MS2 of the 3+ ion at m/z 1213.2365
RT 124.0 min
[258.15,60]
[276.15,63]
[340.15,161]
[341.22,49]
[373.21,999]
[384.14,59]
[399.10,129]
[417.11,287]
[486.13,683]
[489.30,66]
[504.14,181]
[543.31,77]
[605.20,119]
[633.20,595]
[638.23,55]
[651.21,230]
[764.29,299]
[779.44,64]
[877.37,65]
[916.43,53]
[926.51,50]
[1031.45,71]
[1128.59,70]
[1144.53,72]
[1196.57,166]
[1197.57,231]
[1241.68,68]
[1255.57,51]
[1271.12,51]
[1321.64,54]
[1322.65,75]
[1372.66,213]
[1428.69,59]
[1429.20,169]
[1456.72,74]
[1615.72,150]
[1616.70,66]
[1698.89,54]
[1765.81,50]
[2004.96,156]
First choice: no reliable match

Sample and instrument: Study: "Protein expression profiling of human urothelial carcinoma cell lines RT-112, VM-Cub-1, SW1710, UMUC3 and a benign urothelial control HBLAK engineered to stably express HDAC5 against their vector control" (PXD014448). Species sampled: Homo sapiens. Conditions of this sample: strain: VM-CUB-1; material: cultured cells; genotype: empty vector control; health: urothelial carcinoma; medium: DMEM GlutaMAX with 10% fetal calf serum. The sample was digested using trypsin. How were the spectra acquired? On Q Exactive, using HCD.